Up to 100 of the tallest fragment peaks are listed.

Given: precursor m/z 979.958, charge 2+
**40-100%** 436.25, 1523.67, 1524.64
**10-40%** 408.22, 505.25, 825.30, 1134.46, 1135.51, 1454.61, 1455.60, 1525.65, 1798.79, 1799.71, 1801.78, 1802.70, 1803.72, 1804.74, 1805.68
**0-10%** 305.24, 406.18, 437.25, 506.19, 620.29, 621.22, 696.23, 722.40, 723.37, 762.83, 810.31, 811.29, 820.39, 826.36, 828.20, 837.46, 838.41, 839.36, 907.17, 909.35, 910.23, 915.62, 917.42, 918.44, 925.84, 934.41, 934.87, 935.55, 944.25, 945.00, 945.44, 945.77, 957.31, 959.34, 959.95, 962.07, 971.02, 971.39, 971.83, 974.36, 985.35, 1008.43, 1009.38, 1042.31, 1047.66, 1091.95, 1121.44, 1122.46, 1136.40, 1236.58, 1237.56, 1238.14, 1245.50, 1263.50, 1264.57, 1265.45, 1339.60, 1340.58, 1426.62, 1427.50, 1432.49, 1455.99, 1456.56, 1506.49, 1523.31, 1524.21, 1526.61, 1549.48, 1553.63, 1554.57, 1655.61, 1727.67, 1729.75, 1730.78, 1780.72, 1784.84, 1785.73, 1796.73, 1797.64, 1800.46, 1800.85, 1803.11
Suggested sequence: (tmtpro)-MPYEC(cam)GPSLDVC(cam)AR - 0.99
PTMs: a TMTpro tag on the N-terminus, carbamidomethylation on C5 and carbamidomethylation on C12; Formula: C76[13C]7H132N20[15N]2O26S3; Theoretical neutral mass: 1957.9021 Da; Intensity explained: 42%; Cleavages seen: 10 of 13; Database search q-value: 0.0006; Precursor neutral mass: 1957.901 Da
Interpreted peaks:
1523.67: y13+
436.25: b1+
1454.61: b10+
505.25: y4+ or a2+
1455.60: b10+ isotope
825.30: b4+
1134.46: y10+
408.22: a1+
826.36: b4+ isotope
437.25: b1+ isotope
971.02: precursor-H2O++
696.23: b3+
620.29: y5+
1553.63: b11+
917.42: y8+
1263.50: y11+
1339.60: b9+
1121.44: b7-H2O+
985.35: b5+
1245.50: y11-H2O+
1122.46: b7-H2O+ isotope
1554.57: b11+ isotope
820.39: y7+
974.36: y9+
1340.58: b9+ isotope
406.18: y3+
1784.84: b13+

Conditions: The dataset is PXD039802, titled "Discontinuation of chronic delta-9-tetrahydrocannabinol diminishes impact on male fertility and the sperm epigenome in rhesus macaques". Source organism: Macaca mulatta. Proteins were subjected to digestion with trypsin. Instrument of acquisition: Orbitrap Fusion. Fragment masses are of low resolution, good to about 0.5 m/z.